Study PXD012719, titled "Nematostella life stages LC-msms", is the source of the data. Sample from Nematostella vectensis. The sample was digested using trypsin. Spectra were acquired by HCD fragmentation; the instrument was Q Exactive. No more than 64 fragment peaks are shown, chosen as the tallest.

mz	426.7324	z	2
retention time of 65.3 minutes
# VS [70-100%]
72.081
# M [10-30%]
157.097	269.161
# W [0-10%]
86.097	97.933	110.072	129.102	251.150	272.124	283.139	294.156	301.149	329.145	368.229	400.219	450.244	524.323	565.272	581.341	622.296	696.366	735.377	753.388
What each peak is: 269.161: y2; 368.229: y3; 524.323: y5; 581.341: y6; 696.366: y7; 753.388: y8; 157.097: b2; 272.124: b3; 329.145: b4; 251.150: y2-H2O; 735.377: y8-H2O; 129.102: a2; 301.149: a4; 294.156: int GVH; 72.081: immonium V; 86.097: immonium L/I; 110.072: immonium H
Ranked matches:
1) VGDGVGVHL (0.99)
Mods: none
Formula: C37H61N11O12
Theoretical neutral mass: 851.4501 Da
Precursor mass error: +0.2 ppm
Explained intensity: 95%
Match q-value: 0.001
Neutral mass: 851.450 Da
Order not fixed by the main ion series: V5-G6, H8-L9